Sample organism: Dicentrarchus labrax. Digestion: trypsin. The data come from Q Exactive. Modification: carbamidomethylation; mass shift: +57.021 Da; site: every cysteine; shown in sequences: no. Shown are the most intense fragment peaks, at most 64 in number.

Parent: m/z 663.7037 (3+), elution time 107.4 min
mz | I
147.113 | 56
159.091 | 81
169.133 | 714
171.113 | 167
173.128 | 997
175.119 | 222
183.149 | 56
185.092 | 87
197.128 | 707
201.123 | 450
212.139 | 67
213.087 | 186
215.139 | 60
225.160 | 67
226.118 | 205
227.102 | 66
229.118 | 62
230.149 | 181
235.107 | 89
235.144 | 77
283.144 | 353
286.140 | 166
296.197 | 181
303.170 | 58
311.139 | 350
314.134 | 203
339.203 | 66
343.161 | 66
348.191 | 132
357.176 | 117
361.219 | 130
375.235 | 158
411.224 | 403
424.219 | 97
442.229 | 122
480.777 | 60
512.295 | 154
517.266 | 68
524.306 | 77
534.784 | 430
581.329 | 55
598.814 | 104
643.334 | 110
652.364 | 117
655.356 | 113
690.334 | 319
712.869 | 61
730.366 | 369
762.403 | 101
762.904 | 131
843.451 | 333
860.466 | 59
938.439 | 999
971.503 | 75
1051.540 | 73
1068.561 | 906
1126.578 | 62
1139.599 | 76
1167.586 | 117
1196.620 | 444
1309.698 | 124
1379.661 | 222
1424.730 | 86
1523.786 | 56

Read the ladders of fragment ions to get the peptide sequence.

The precursor has m/z 663.7037 and charge 3+, which gives a neutral mass of 1988.089 Da.

y ladder (C-terminus first), start = water + proton (19.018):
y1 175.119: +156.101 = R
y3 375.235: +200.116 = a gap (could be L/I + S, or T + V, in either order)
y4 512.295: +137.060 = H
y5 643.334: +131.039 = M
y6 730.366: +87.032 = S
y7 843.451: +113.085 = L/I
y8 971.503: +128.052 = Q
y9 1068.561: +97.058 = P
y10 1139.599: +71.038 = A
y11 1196.620: +57.021 = G
y12 1309.698: +113.078 = L/I
y13 1424.730: +115.032 = D
y14 1523.786: +99.056 = V
What is left from the last y ion to MH+: 465.31 = a stretch that the mass alone does not identify

The steps fix [465.31 Da]VDLGAPQLSMH[200.116 Da]R, where a mass stands for residues that they leave open. Each L may be isoleucine.

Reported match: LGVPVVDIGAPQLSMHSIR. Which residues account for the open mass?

Gap 465.31 -> LGVPV (465.295)
Gap 200.116 -> SI (200.116)
The peptide's calculated mass is 1988.088 Da.

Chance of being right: 0.99
Identified fragments:
b2 171.113
y1 175.119
internal GAP 226.118
internal DIG 286.140
internal VPV 296.197
internal PQL 339.203
y6-NH3++ 357.176
y3 375.235
internal PVVD 411.224
y4 512.295
internal PVVDI 524.306
y9++ 534.784
internal PVVDIG 581.329
y11++ 598.814
y5 643.334
y12++ 655.356
y13++ 712.869
y6 730.366
y14++ 762.403
y14++ isotope 762.904
y7 843.451
y16++ 860.466
y8 971.503
y9-NH3 1051.540
y9 1068.561
y10 1139.599
y11 1196.620
y12 1309.698
y13 1424.730
y14 1523.786